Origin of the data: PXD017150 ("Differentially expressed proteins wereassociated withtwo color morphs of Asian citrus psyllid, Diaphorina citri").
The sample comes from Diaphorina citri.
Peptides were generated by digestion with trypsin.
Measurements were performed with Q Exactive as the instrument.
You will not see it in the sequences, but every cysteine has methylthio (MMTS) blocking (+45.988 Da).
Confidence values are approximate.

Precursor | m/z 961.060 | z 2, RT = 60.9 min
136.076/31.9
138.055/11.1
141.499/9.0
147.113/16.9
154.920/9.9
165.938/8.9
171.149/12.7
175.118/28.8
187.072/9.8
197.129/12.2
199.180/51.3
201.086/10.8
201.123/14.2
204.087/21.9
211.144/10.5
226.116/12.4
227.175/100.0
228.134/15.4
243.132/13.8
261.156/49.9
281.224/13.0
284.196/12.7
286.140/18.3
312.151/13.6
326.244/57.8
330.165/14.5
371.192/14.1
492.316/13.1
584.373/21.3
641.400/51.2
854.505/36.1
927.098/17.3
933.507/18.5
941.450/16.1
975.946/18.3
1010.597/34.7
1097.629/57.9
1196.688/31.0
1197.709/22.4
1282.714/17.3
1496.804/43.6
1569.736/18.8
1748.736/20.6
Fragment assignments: y1 +K at 147.113, y2 +N at 261.156, y5 +PLI at 584.373, y6 +G at 641.400, y8 +NV at 854.505, y10 +GV at 1010.597, y11 +S at 1097.629, y12 +V at 1196.688, y16 at 1496.804, b2 +LL at 227.175, b3 +V at 326.244, a2 at 199.180, int. PL at 211.144, int. IN at 228.134, int. VVGD at 371.192
Ranking:
  LLVVGDGAVSGVNVGPLINK	very high, 99%
Mods: none
Molecular formula: C86H149N23O26
Matched intensity: 57%
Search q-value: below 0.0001
Species: Diaphorina citri
Observed mass: 1920.105 Da